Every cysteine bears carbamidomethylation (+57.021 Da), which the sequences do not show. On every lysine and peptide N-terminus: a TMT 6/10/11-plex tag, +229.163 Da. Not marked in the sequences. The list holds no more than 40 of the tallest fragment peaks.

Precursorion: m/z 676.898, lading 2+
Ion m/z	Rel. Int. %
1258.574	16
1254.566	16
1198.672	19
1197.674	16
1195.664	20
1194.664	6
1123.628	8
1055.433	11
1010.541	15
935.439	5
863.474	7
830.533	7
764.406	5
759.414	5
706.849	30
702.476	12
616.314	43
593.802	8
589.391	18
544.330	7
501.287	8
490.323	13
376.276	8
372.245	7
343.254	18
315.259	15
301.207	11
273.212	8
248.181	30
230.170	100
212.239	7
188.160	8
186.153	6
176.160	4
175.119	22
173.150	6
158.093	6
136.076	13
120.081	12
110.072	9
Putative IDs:
- LFVLQANYR	very strong
Calculated monoisotopic mass: 1351.7815 Da
Bond coverage: 6 of 8
Protein match: Cysteine--tRNA ligase (cysS, Q31MM7)
Position in protein: 297-305
Order not fixed by the main ion series: A6-Y8
Identified fragments:
ion	m/z
imm. F	120.081
imm. Y	136.076
y1-NH3	158.093
y1	175.119
cleaved tag	230.170
a1	315.259
b1	343.254
b2	490.323
b3	589.391
b4	702.476
y6	764.406
b5	830.533
y7	863.474
y8	1010.541

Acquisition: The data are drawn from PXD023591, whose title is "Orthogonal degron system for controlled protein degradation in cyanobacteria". Taxon: Synechococcus elongatus PCC 7942 = FACHB-805. Cleaved with trypsin.